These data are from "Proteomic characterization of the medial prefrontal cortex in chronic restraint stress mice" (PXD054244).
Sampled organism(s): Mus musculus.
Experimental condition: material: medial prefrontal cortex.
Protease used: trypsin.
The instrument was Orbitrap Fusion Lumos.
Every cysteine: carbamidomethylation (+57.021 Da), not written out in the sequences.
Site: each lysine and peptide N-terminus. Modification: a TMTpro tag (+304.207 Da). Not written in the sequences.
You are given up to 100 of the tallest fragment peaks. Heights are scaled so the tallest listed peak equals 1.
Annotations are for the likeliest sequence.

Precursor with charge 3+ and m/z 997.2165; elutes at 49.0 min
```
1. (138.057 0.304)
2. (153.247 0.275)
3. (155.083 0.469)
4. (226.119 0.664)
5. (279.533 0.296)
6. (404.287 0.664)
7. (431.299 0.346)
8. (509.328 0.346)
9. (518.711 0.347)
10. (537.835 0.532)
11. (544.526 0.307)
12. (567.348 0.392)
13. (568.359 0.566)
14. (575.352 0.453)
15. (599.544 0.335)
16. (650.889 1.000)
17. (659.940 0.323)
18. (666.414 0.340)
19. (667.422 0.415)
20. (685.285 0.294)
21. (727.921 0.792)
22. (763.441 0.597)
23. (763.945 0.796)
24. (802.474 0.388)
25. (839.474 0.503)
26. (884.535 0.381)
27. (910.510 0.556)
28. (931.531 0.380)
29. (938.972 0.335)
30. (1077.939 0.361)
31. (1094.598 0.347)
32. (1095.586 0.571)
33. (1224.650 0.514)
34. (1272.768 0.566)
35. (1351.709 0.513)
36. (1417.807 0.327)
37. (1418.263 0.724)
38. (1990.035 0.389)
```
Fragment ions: {"y5": 575.352, "y7 +QV": 802.474, "y8 +E": 931.531, "y9 +Y": 1094.598, "y11 +QE": 1351.709, "b6++": 509.328, "b7++ +G": 537.835, "b9++ +PE": 650.889, "b11++ +PG": 727.921, "b12++ +A": 763.441, "internal-PGA": 226.119, "b12++ 13C": 763.945}
Matches:
- RITTIQGPEPGALQEYEQVLVSTR (highly likely)
Modifications: only the fixed ones; Chemical formula: C125[13C]7H218N34[15N]2O42; Calculated monoisotopic mass: 2988.6205 Da; Mass error: +2.4 ppm; Bond coverage: 10 of 23